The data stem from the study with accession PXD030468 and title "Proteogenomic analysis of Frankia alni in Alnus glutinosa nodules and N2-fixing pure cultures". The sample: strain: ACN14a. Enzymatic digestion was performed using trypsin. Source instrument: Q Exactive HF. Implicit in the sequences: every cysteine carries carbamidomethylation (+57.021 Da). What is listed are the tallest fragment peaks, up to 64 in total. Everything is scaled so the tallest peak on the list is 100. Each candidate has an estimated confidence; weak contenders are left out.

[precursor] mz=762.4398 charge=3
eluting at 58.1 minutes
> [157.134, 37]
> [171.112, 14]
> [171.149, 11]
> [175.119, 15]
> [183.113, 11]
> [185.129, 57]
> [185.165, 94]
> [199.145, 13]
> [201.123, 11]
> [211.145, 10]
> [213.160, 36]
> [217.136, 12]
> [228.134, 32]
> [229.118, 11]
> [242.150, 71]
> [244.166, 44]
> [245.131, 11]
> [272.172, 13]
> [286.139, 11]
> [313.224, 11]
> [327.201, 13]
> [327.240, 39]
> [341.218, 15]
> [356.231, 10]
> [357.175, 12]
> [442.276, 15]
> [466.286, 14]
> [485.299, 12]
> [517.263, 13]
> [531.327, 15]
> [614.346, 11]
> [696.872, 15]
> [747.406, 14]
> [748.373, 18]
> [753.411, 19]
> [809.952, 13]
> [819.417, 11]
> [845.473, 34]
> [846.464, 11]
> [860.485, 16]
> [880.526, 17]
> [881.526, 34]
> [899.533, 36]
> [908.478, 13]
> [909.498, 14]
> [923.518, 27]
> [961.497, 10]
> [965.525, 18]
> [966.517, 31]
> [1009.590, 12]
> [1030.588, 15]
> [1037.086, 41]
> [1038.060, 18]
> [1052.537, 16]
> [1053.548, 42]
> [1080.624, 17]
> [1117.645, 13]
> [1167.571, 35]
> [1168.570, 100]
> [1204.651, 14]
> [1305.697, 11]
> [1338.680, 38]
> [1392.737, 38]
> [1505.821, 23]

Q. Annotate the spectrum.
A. 531.327 = y5; 747.406 = y7 +TD; 860.485 = y8 +L; 1030.588 = y10 +GL; 1204.651 = y12 +SS; 1305.697 = y13 +T; 1392.737 = y14 +S; 696.872 = y14 2+; 1505.821 = y15 +I; 753.411 = y15 2+; 809.952 = y16 2+ +I; 845.473 = y17 2+ +A; 923.518 = y19 2+ +GV; 1037.086 = y22 2+ +GGL; 213.160 = b2 +VL; 327.201 = b4 +GG; 185.165 = a2; 228.134 = internal-LGG; 341.218 = internal-LGGL

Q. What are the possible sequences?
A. VLGGLGVAIISTSSGLLTDKQAGK (prob. 99%)

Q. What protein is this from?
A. Small ribosomal subunit protein uS8 (rpsH, Q0RRQ7), residues 101 to 124.

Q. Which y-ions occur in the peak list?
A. y5, y7, y8, y10, y12, y13, y14, y15, y16, y17, y19 and y22.

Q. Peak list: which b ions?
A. b2 and b4.

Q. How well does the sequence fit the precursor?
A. The calculated m/z equals 762.4407; accordingly, the error equals -1.2 ppm.